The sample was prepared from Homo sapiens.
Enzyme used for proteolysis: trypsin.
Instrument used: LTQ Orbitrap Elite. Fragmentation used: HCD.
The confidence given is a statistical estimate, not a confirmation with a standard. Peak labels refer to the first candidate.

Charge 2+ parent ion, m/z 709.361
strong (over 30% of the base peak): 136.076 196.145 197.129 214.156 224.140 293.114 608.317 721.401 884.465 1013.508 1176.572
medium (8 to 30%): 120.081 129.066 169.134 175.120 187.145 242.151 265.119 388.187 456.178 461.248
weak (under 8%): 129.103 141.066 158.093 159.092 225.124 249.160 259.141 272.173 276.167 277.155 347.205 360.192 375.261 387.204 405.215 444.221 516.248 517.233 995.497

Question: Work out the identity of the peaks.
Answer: y1 = 175.12, y2 = 276.17, y3 = 347.21, y4 = 461.25, y5 = 608.32, y6 = 721.40, y7 = 884.47, y8 = 1013.51, y9 = 1176.57, b2 = 242.15, b3 = 405.22, y1-NH3 = 158.09, y2-NH3 = 259.14, y4-NH3 = 444.22, y8-H2O = 995.50, b2-H2O = 224.14, b2-NH3 = 225.12, b3-H2O = 387.20, b3-NH3 = 388.19, b4-H2O = 516.25, b4-NH3 = 517.23, a2 = 214.16, internal LY-CO = 249.16, internal YE-CO = 265.12, internal LY = 277.16, internal YE = 293.11, internal YEY = 456.18, Imm-F = 120.08, Imm-Y = 136.08

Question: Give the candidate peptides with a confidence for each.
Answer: QLYEYLFNATR
Assignment confidence: 99%